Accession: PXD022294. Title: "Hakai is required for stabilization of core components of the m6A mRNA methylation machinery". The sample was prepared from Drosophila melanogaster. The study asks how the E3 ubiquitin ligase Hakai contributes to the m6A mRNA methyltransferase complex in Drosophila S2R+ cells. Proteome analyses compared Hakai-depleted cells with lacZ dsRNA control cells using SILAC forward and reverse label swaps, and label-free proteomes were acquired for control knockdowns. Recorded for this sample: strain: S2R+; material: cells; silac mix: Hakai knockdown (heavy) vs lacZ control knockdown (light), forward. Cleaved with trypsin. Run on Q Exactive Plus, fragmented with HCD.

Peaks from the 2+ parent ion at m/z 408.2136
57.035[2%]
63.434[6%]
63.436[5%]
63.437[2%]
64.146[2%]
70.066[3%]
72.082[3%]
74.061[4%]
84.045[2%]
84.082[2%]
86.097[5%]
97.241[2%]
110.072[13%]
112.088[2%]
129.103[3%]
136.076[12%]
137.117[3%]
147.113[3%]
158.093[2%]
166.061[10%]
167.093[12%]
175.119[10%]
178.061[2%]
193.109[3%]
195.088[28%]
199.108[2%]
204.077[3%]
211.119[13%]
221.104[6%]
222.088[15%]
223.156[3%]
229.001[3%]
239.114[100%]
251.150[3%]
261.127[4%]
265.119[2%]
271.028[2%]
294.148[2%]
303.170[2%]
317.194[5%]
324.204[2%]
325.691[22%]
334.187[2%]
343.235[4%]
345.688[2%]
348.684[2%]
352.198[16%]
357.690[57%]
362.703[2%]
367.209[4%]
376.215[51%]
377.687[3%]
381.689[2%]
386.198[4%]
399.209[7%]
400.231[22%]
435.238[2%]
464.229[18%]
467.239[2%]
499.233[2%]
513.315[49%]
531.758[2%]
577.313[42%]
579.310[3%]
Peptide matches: {"THIM[Oxidation]AAR": 0.99}
Elemental formula: C33H58N12O10S | Monoisotopic mass: 814.4120 Da | Residues whose order the peaks leave open: none
Labelled peaks: 74.06 = a1, 86.10 = imm. L/I, 110.07 = imm. H, 112.09 = imm. R-NH3, 158.09 = y1-NH3, 175.12 = y1, 211.12 = a2, 221.10 = b2-H2O, 223.16 = int HI-CO, 239.11 = b2, 251.15 = int HI, 261.13 = int IM[Oxidation], 317.19 = y3, 324.20 = a3, 325.69 = y6-CH4SO(2+), 334.19 = b3-H2O, 352.20 = b3, 357.69 = y6(2+), 376.22 = precursor-CH4SO(2+), 399.21 = precursor-H2O(2+), 400.23 = y4-CH4SO, 435.24 = b4-CH4SO, 464.23 = y4, 499.23 = b4, 513.32 = y5-CH4SO, 577.31 = y5